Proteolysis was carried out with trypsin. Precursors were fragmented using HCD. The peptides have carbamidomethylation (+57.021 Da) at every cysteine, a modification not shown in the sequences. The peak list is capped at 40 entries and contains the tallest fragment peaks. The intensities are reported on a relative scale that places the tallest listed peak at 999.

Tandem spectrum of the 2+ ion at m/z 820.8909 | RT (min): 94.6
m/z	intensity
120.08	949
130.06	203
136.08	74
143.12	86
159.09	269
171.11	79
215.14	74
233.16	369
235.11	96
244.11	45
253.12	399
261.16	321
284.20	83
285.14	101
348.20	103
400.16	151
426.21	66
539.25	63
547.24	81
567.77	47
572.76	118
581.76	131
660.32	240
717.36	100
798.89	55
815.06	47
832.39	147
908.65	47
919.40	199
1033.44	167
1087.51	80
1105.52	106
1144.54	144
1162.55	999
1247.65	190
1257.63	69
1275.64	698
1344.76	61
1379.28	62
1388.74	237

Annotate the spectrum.
y2	253.12
b2	285.14
b3	400.16
b4	547.24
b5	660.32
b6	717.36
b7	832.39
b8	919.40
b10++	581.76
y2-H2O	235.11
y3-H2O	348.20
b10-H2O++	572.76
int. LG-CO	143.12
int. LG	171.11
int. FL-CO	233.16
int. WG	244.11
int. FL	261.16
int. GIL	284.20
immonium F	120.08
immonium W	159.09

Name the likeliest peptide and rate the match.
FHDFLGDSWGILFS, 99%